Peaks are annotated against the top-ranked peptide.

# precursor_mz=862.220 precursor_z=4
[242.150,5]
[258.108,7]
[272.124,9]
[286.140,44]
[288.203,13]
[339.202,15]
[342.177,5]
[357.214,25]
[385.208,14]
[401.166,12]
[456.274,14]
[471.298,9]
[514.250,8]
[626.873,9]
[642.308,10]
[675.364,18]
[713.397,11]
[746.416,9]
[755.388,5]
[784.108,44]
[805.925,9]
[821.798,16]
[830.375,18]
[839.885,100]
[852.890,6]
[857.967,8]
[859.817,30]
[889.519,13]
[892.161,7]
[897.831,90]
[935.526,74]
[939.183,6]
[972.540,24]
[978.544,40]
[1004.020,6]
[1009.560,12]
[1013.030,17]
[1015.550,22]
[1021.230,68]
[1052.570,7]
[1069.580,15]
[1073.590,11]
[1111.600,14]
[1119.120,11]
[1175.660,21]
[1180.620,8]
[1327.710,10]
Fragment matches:
int(QL) 242.150
int(EQ) 258.108
int(DGV) 272.124
b_3 286.140
int(LNN) 342.177
a_4 357.214
b_4 385.208
int(DGVE) 401.166
y_8++ 456.274
b_5 514.250
y_11++ 626.873
b_6 642.308
y_19+++ 713.397
y_20+++ 746.416
b_7 755.388
y_21+++ 784.108
y_22+++ 821.798
precursor-NH3++++ 857.967
y_23+++ 859.817
y_24+++ 897.831
y_25+++ 935.526
y_18-H2O++ 1004.020
y_9-NH3 1009.560
y_18++ 1013.030
y_27+++ 1021.230
y_19++ 1069.580
y_30+++ 1111.600
y_20++ 1119.120
y_21++ 1175.660
Plausible peptides:
#1 IDGVEQLNNILVIGMTN(+0.98)RPDLIDEALLRPGR: moderate
Neutral mass: 3444.851 Da

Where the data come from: The biological source of the sample is Mus musculus. Sample details: material: brain. The protease used was trypsin. Mass spectrometer: Q Exactive.